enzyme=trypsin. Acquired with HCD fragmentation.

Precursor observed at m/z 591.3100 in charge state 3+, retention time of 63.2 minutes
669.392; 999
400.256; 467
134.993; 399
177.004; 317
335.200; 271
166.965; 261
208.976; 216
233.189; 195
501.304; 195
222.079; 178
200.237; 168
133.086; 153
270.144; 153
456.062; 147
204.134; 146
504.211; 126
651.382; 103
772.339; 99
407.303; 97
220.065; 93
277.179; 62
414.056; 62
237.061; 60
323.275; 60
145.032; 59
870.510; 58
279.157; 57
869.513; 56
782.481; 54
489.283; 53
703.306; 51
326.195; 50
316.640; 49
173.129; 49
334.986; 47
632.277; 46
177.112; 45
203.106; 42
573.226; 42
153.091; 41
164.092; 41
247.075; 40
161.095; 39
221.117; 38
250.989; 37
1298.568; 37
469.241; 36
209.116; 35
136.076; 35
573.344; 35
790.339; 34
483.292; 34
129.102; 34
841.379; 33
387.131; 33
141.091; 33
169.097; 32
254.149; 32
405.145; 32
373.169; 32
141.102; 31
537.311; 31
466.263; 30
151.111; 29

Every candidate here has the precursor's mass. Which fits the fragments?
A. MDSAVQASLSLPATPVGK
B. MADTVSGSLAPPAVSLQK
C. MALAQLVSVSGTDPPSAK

A (MDSAVQASLSLPATPVGK). Matches (b and y ions) = 13 for A, 0 for B and 0 for C.

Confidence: 90%
Identified fragments: y7 at 669.392 | y4 at 400.256 | y7^2 at 335.200 | y5 at 501.304 | int. PAT at 270.144 | y2 at 204.134 | b5 at 504.211 | y7-H2O at 651.382 | b8-H2O at 772.339 | y9 iso1 at 870.510 | y9 at 869.513 | y8 at 782.481 | b7 at 703.306 | y7-H2O^2 at 326.195 | b6 at 632.277 | b2 at 247.075 | b8 at 790.339 | y5-H2O at 483.292 | y1-H2O at 129.102 | b4-H2O at 387.131 | int. PA at 169.097 | int. PVG at 254.149 | b4 at 405.145 | int. DSAV at 373.169 | int. PA-CO at 141.102 | int. PATPV at 466.263